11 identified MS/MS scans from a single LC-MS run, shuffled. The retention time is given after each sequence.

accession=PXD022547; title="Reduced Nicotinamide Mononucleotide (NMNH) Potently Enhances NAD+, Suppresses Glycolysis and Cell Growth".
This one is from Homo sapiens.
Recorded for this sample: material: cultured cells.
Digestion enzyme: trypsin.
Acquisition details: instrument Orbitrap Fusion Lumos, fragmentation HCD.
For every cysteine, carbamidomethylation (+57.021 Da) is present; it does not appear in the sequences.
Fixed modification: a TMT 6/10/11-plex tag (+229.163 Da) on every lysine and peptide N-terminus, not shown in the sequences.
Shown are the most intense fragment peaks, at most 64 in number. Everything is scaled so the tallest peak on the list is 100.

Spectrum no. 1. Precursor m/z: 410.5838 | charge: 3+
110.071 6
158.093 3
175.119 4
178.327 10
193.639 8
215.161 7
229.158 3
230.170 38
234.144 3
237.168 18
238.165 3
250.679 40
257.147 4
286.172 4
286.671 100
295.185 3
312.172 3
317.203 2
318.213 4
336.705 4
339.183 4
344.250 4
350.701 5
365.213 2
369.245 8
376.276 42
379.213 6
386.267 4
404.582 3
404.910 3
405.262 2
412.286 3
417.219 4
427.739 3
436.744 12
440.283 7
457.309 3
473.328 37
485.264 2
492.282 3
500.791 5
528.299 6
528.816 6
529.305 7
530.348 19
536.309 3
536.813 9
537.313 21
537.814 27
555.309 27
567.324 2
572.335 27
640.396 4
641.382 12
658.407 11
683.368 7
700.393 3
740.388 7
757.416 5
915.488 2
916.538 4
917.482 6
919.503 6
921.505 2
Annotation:
193.639 b1++
229.158 b2++
230.170 cleaved tag
237.168 y2++
286.671 b3++
350.701 b4++
376.276 y1+
379.213 b5++
386.267 b1+
404.582 precursor-H2O+++
404.910 precursor-NH3+++
427.739 b6++
440.283 b2-NH3+
457.309 b2+
473.328 y2+
530.348 y3+
555.309 b3-NH3+
572.335 b3+
640.396 y4-H2O+
641.382 y4-NH3+
658.407 y4+
683.368 b4-NH3+
700.393 b4+
740.388 b5-NH3+
757.416 b5+
Candidate peptides:
1. RADQGPK [99%]
Retention time: 18.1 min

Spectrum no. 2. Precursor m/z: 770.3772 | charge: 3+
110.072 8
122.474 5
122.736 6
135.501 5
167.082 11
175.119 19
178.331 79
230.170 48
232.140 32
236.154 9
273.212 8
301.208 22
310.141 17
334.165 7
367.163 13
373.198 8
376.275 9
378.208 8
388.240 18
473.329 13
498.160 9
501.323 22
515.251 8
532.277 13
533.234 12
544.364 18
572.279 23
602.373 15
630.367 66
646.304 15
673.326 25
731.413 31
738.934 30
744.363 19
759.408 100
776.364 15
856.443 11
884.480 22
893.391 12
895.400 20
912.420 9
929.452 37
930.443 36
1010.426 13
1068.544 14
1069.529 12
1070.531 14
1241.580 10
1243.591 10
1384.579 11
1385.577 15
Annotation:
175.119 y1+
230.170 cleaved tag
232.140 y2+
273.212 a1+
301.208 b1+
310.141 internal PPD
367.163 internal PPDG
388.240 b2+
473.329 a3+
501.323 b3+
572.279 y6+
602.373 a4+
630.367 b4+
673.326 y7+
731.413 a5+
744.363 y8+
759.408 b5+
912.420 y10-NH3+
929.452 y10+
1068.544 b8+
1241.580 y14+
Candidate peptides:
1. ASLEEPPDGPSAGQATGPGEGR [99%]
Retention time: 41.9 min

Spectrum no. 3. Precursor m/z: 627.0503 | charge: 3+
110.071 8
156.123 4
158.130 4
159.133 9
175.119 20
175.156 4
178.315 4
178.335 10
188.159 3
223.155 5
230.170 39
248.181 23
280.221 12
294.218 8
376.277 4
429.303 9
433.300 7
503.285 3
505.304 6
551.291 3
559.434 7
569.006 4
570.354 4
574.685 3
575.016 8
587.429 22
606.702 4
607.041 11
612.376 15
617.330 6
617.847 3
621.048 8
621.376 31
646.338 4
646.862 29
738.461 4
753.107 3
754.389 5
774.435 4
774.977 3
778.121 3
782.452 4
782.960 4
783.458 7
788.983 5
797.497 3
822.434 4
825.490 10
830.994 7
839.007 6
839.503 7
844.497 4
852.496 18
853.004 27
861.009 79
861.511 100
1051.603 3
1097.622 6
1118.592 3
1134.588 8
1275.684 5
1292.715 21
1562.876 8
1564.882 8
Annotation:
175.119 y1+
230.170 cleaved tag
294.218 b1++
505.304 y6++
551.291 y4+
559.434 a1+
587.429 b1+
621.048 precursor-H2O+++
621.376 precursor-NH3+++
646.862 y9++
738.461 b7++
788.983 b8++
844.497 b9-NH3++
1275.684 y9-NH3+
1292.715 y9+
Candidate peptides:
1. KPGEKTFTQR [99%]
Retention time: 28.2 min

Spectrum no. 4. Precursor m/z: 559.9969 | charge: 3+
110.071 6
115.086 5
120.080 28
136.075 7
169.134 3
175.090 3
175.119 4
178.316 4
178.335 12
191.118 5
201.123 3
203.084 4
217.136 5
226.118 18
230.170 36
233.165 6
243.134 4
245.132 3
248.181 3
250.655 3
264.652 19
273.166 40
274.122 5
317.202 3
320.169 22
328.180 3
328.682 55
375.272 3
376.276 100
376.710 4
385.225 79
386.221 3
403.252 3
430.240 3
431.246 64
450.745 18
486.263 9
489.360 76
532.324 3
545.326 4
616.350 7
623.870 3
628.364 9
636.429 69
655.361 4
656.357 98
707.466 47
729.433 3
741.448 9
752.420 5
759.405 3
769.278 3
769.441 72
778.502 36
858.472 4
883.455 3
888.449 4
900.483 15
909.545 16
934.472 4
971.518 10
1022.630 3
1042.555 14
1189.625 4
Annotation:
120.080 F immonium
175.090 internal MA-CO
203.084 internal MA
217.136 internal LM-CO
226.118 internal PQ
230.170 cleaved tag
245.132 internal LM
274.122 internal MAA
317.202 b1+
376.276 y1+
403.252 a2+
431.246 b2+
489.360 y2+
628.364 a4+
636.429 y3+
656.357 b4+
707.466 y4+
741.448 a5+
752.420 b5-NH3+
769.441 b5+
778.502 y5+
883.455 b6-NH3+
900.483 b6+
909.545 y6+
971.518 b7+
1022.630 y7+
1042.555 b8+
1189.625 b9+
Candidate peptides:
1. SNPQLMAAFIK [99%]
Retention time: 71.3 min

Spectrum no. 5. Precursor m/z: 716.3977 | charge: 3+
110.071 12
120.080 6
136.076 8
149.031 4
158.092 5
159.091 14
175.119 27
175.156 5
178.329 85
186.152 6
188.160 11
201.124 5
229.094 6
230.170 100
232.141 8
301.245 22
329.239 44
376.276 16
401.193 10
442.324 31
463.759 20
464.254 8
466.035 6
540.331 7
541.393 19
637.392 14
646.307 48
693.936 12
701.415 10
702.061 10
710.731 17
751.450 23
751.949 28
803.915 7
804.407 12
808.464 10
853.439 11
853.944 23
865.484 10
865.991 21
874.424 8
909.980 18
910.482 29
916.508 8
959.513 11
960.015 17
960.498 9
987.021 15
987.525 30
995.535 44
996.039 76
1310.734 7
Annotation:
158.092 y1-NH3+
159.091 W immonium
175.119 y1+
230.170 cleaved tag
232.141 y2+
301.245 a1+
329.239 b1+
401.193 y3-NH3+
442.324 b2+
541.393 b3+
637.392 b7++
646.307 y5+
693.936 b8++
701.415 b4+
710.731 precursor-NH3+++
751.450 b9++
751.949 b9++ M+1
803.915 y11++
808.464 b10++
853.439 y12++
865.484 b11++
865.991 b11++ M+1
874.424 y7+
909.980 y13++
910.482 y13++ M+1
916.508 b6+
987.021 b13++
987.525 b13++ M+1
Candidate peptides:
1. VIVCNTKLDNNWGR [99%]
Retention time: 52.9 min

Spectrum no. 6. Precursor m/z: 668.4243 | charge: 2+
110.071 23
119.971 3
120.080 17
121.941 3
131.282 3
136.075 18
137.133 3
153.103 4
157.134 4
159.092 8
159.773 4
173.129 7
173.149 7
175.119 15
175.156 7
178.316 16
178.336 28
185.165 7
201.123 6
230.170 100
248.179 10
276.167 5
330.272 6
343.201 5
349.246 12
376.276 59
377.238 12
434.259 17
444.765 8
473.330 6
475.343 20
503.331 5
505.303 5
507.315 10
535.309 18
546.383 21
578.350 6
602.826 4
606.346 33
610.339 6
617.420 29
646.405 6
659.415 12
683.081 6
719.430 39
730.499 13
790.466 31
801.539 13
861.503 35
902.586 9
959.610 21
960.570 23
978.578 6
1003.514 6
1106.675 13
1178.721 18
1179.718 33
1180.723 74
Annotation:
120.080 F immonium
230.170 cleaved tag
349.246 a1+
376.276 y1+
377.238 b1+
434.259 b2+
475.343 y2+
507.315 a3+
535.309 b3+
546.383 y3+
578.350 a4+
606.346 b4+
617.420 y4+
659.415 precursor-H2O++
719.430 b5+
730.499 y5+
790.466 b6+
801.539 y6+
861.503 b7+
902.586 y7+
959.610 y8+
960.570 b8+
Candidate peptides:
1. FGTAIAAVK [99%]
Retention time: 57.8 min

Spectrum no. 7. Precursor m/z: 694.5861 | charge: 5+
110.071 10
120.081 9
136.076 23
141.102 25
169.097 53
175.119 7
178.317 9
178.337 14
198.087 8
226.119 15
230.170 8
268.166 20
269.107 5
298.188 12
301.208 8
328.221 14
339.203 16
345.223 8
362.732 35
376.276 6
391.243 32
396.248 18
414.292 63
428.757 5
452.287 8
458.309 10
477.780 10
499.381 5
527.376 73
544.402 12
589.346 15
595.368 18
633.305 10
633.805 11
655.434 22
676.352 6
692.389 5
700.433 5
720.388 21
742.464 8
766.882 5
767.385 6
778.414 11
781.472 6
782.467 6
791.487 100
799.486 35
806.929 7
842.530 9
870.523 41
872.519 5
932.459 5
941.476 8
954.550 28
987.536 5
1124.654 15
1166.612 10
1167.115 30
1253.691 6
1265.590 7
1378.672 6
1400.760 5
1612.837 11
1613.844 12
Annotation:
110.071 H immonium
120.081 F immonium
136.076 Y immonium
141.102 internal AP-CO
169.097 internal AP
175.119 y1+
226.119 internal PQ
230.170 cleaved tag
268.166 internal PAV
269.107 internal HM
298.188 y5++
301.208 b1+
339.203 y6-NH3++
345.223 y3+
396.248 y7++
414.292 b2+
452.287 internal PQLL
458.309 y4+
477.780 y8++
499.381 a3+
527.376 b3+
589.346 internal PQLLH
595.368 y5+
655.434 b4+
720.388 internal PQLLHM
742.464 b5+
781.472 b6-H2O+
782.467 b6-NH3+
791.487 y7+
799.486 b6+
806.929 y14++
842.530 a7+
870.523 b7+
932.459 y16-NH3++
954.550 y8+
1124.654 y10+
1166.612 y20++
1253.691 y11+
1400.760 y12+
1612.837 y14+
1613.844 y14+ M+1
Candidate peptides:
1. ALLQSGAPAVPQLLHMPDFEGLYPVHLAVR [99%]
Retention time: 100.7 min

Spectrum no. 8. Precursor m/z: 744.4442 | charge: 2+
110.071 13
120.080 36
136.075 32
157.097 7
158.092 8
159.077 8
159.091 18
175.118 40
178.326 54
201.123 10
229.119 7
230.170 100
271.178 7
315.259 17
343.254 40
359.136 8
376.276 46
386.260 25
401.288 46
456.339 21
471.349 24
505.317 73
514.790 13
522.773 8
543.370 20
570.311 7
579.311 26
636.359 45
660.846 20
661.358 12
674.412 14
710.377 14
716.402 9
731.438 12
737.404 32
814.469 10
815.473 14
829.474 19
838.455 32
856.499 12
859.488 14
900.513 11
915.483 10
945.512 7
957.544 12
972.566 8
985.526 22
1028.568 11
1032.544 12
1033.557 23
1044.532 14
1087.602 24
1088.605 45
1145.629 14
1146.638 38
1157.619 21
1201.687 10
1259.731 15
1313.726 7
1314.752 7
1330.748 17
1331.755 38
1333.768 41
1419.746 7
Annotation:
158.092 y1-NH3+
175.118 y1+
230.170 cleaved tag
271.178 y2-NH3+
315.259 a1+
343.254 b1+
401.288 y3+
456.339 b2+
543.370 b3+
674.412 b4+
731.438 b5+
814.469 y7+
859.488 b6+
945.512 y8+
972.566 b7+
1032.544 y9+
1087.602 b8+
1145.629 y10+
Candidate peptides:
1. LLSMGQLDLLR [99%]
Retention time: 88.0 min

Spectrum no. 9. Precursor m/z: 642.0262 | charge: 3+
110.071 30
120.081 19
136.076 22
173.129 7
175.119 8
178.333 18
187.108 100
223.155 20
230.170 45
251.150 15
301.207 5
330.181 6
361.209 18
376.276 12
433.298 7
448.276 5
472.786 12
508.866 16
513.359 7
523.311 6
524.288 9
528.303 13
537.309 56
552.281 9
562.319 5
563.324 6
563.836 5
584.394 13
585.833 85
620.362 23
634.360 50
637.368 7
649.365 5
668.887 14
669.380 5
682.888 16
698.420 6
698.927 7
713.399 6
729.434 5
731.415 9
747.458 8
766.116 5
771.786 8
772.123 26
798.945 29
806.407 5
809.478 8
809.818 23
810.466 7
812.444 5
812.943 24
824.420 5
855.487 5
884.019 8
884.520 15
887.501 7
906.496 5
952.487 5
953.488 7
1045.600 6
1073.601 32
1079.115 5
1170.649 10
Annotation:
136.076 Y immonium
187.108 y2+
230.170 cleaved tag
361.209 b1+
472.786 b4++
528.303 b5-H2O++
537.309 b5++
552.281 internal PPPPY
585.833 b6++
634.360 b7++
669.380 y10++
682.888 b8++
713.399 internal PEKE
731.415 b9++
812.943 b10++
1073.601 b5+
1170.649 b6+
Candidate peptides:
1. MPEKEPPPPYLPA [99%]
Retention time: 64.1 min

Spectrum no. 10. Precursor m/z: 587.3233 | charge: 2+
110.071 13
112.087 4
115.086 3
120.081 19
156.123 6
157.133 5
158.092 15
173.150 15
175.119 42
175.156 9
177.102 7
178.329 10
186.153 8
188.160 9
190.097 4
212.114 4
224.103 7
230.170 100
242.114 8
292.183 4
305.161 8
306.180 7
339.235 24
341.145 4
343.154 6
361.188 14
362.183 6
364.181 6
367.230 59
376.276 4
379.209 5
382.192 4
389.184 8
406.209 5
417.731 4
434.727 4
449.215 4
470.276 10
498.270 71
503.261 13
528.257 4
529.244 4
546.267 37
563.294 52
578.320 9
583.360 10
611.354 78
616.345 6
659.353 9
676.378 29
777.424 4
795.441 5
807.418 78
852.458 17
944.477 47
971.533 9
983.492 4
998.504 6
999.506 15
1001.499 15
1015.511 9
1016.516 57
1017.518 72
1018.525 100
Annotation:
110.071 H immonium
112.087 R-NH3 immonium
120.081 F immonium
158.092 y1-NH3+
175.119 y1+
224.103 internal PSG-H2O
230.170 cleaved tag
242.114 internal PSG
305.161 y2-NH3+
339.235 a1+
362.183 y3-NH3+
367.230 b1+
379.209 y3+
389.184 internal PSGF
417.731 b6-H2O++
449.215 y4-NH3+
470.276 a2+
498.270 b2+
546.267 y5-NH3+
563.294 y5+
578.320 precursor-H2O++
583.360 a3+
611.354 b3+
659.353 y6-NH3+
676.378 y6+
777.424 b5-H2O+
795.441 b5+
807.418 y7+
852.458 b6+
Candidate peptides:
1. HMLPSGFR [99%]
Retention time: 32.3 min

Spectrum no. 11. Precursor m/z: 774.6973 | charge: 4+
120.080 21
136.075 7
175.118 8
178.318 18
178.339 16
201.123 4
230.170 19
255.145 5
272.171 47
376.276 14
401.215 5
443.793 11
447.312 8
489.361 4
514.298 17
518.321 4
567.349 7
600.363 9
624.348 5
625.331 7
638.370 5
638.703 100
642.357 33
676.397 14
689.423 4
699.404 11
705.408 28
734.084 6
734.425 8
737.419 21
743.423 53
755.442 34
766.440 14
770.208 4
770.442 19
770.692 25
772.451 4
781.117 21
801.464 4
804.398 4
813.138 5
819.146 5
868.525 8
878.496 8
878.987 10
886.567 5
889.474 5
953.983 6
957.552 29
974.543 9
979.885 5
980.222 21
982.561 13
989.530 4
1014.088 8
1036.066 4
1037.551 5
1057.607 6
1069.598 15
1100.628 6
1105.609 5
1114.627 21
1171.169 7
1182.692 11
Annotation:
120.080 F immonium
136.075 Y immonium
175.118 y1+
201.123 internal IS
230.170 cleaved tag
255.145 y2-NH3+
272.171 y2+
401.215 y3+
443.793 b4++
514.298 y4+
600.363 b10+++
624.348 y5-H2O+
625.331 y5-NH3+
638.703 b11+++
642.357 y5+
676.397 b12+++
705.408 b13+++
743.423 b14+++
755.442 y6+
770.442 precursor-NH3++++
770.692 precursor-NH3++++ M+1
781.117 b15+++
868.525 y7+
886.567 b4+
957.552 b11++
982.561 y8+
1014.088 b12++
1057.607 b13++
1069.598 y9+
1105.609 y17++
1114.627 b14++
1171.169 b15++
1182.692 y10+
Candidate peptides:
1. ALKDYKSSFADISNLLQIEPR [99%]
Retention time: 88.2 min